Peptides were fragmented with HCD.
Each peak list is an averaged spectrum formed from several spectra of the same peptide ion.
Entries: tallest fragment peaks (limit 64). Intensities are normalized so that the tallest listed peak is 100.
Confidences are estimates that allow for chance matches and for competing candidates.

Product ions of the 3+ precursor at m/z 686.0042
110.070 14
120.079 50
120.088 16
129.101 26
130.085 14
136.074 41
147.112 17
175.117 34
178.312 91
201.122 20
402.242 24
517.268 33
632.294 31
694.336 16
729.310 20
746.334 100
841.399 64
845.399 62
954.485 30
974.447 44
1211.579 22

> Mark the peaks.
y1 175.117
y3 402.242
y4 517.268
y5 632.294
y6 746.334
y7 845.399
y8 974.447
b6 694.336
b7 841.399
b8 954.485
b10 1211.579
y6-NH3 729.310
Imm-F 120.079
Imm-Y 136.074

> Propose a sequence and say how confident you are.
{"KVDYSTFLQEVNN(deam)DQVR": 0.98}

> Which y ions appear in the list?
y1, y3, y4, y5, y6, y7 and y8.